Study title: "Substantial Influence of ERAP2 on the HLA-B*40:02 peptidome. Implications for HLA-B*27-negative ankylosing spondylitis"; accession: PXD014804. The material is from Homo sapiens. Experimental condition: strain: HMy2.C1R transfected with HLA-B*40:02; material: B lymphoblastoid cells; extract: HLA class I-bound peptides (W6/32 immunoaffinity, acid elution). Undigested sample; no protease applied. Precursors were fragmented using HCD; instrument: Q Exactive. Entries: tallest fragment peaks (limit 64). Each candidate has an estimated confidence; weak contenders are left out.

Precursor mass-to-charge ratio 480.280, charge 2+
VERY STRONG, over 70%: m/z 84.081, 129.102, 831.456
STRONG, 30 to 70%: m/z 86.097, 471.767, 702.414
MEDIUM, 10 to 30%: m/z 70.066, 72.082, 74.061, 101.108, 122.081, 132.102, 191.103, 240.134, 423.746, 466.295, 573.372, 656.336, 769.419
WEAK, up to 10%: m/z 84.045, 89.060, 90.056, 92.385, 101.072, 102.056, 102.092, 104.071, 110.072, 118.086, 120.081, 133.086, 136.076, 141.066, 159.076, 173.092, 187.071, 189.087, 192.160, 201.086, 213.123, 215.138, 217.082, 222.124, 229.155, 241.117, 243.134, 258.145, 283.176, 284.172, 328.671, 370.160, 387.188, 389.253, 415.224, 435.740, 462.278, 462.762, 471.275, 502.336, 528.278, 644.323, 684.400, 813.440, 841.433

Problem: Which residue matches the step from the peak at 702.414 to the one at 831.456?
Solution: Difference 129.042, in line with glutamate (E) (residue mass 129.043).

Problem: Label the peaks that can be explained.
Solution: y1 +L at 132.10; y3 +RT at 389.25; y4 +I at 502.34; y5 +A at 573.37; y6 +E at 702.41; y7 +E at 831.46; b2 +KE at 258.15; b3 +E at 387.19; y2-H2O at 215.14; y6-H2O at 684.40; y7-H2O at 813.44; b2-H2O at 240.13; b2-NH3 at 241.12; b3-NH3 at 370.16; a1 at 101.11; precursor-H2O²⁺ at 471.28; precursor-NH3²⁺ at 471.77; imm T at 74.06; imm E-H2O at 84.05; imm K-NH3 at 84.08; imm L/I at 86.10; imm E at 102.06

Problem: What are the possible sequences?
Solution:
- KEEAIRTL [0.98]

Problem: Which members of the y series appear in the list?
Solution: y1, y3, y4, y5, y6 and y7.